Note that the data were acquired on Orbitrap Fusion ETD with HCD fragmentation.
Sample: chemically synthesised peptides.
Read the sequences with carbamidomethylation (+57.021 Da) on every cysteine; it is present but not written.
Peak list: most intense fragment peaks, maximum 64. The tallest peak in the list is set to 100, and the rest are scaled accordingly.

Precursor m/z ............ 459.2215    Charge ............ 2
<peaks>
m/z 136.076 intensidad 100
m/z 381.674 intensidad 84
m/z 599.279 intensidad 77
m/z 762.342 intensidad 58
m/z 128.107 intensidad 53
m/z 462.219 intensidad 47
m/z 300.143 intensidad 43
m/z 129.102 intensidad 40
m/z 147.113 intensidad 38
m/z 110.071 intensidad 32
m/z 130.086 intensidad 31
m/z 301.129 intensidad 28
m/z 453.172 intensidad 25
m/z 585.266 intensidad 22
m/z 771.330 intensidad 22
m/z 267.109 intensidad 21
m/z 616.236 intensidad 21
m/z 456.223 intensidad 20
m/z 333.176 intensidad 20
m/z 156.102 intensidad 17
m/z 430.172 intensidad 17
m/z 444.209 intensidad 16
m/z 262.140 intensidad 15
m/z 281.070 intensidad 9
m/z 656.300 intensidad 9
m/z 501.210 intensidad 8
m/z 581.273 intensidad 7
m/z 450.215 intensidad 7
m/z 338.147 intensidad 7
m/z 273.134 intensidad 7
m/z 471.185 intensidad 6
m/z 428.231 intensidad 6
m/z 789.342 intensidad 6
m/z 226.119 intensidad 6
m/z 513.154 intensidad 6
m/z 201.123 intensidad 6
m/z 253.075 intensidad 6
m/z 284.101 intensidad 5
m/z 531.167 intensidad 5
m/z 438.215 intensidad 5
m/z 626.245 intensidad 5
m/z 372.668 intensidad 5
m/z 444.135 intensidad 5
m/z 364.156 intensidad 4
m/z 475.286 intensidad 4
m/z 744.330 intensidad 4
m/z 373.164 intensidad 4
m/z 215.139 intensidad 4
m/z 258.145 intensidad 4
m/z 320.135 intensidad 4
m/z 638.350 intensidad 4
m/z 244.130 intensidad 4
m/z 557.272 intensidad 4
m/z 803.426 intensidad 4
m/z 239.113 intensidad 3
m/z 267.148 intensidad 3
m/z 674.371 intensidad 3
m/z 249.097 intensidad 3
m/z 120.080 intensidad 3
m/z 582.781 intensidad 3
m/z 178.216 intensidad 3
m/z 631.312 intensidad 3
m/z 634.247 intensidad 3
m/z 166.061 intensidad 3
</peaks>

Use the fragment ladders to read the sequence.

For the precursor at m/z 459.2215 in charge state 2+, the neutral mass is 916.428 Da.

y ladder, starting at 19.018 for water plus a proton, read from the C-terminus:
y1 147.113: +128.095 = K
y2 262.140: +115.027 = D
y3 333.176: +71.036 = A
y4 462.219: +129.043 = E
y5 599.279: +137.060 = H
y6 762.342: +163.063 = Y
Taking the last y ion from MH+ leaves 155.09 = L/I with the terminal +42.01

b-ion ladder, read starting at the N-terminus, from a single proton (1.007):
b1 156.102: +155.095 = L/I with the terminal +42.01
b3 456.223: +300.121 = perhaps H + Y, or N + W (order unknown)
b4 585.266: +129.043 = E
b5 656.300: +71.034 = A
b6 771.330: +115.030 = D
Mass difference, last b ion to MH+ minus H2O: 128.10 = K

The matched sequence, (ac)-LYHEADK, has a theoretical mass of 916.429 Da. The ladders do not distinguish L from I.

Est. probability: 90%
Peak labels: y1 +K at 147.113, y2 +D at 262.140, y3 +A at 333.176, y4 +E at 462.219, y5 +H at 599.279, y5^2+ at 300.143, y6 +Y at 762.342, y6^2+ at 381.674, b1 +(ac)-L at 156.102, b3 +YH at 456.223, b4 +E at 585.266, b5 +A at 656.300, b6 +D at 771.330, y1-H2O at 129.102, y1-NH3 at 130.086, y2-H2O at 244.130, y4-H2O at 444.209, y5-H2O at 581.273, y6-H2O at 744.330, y6-H2O^2+ at 372.668, y6-NH3^2+ at 373.164, b3-H2O at 438.215, a1 at 128.107, a3 at 428.231, a4 at 557.272, precursor-H2O^2+ at 450.215, int HE-CO at 239.113, int HE-H2O at 249.097, int HE at 267.109, int YH-CO at 273.134, int YH at 301.129, int HEA-H2O at 320.135, int HEA at 338.147, int YHE at 430.172, int HEAD at 453.172, int YHEA at 501.210, immonium H at 110.071, immonium Y at 136.076